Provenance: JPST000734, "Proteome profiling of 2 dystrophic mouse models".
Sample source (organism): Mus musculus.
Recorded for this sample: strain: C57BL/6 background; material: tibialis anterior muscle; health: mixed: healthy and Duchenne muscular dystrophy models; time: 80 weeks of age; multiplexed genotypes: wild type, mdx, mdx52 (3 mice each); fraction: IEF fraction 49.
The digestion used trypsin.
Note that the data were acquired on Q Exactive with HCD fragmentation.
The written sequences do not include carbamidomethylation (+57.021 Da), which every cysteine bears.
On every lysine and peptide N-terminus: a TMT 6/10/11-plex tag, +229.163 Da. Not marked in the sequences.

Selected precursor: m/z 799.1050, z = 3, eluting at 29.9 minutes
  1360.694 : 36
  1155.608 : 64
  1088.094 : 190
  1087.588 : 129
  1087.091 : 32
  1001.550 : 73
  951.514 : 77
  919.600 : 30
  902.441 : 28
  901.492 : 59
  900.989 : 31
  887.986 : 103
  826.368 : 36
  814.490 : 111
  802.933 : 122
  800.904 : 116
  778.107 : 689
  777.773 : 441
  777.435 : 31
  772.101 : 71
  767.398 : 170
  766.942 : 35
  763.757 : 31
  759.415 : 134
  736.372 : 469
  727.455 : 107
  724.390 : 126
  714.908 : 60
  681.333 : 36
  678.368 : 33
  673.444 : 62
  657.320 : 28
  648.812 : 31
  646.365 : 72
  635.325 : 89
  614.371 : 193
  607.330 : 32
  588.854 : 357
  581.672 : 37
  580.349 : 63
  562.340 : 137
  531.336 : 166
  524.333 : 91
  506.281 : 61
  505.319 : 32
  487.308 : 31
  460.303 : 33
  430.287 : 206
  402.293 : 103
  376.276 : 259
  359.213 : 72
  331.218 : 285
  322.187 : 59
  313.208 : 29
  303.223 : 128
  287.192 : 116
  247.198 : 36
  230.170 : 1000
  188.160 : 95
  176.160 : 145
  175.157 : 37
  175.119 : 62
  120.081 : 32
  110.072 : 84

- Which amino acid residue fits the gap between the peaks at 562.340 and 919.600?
  The gap amounts to 357.260; the matching residue is lysine (K) with a TMT 6/10/11-plex tag at residue mass 357.258.

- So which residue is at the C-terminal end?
  Residue: lysine (K).

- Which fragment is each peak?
  376.276 y(1)+
505.319 y(2)+
562.340 y(3)+
919.600 y(4)+
460.303 y(4)++
524.333 y(5)++
588.854 y(6)++
646.365 y(7)++
759.415 y(9)++
802.933 y(10)++
331.218 b(1)+
430.287 b(2)+
531.336 b(3)+
678.368 b(4)+
487.308 y(2)-H2O+
614.371 b(4)-CH4SO+
727.455 b(5)-CH4SO+
814.490 b(6)-CH4SO+
1155.608 b(9)-CH4SO+
303.223 a(1)+
402.293 a(2)+
777.773 prec-CH4SO+++
230.170 tag ion
778.107 prec-CH4SO+++ isotope

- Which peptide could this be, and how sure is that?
  TVTM[Oxidation]ISPEDEQKGEK
Est. probability: 99%

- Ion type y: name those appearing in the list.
  y1, y2, y3, y4, y5, y6, y7, y9 and y10.

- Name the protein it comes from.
  Uncharacterized protein KIAA0513 (Kiaa0513, Q8R0A7), residues 270 to 284 (not unique: other genes encoding it, 1).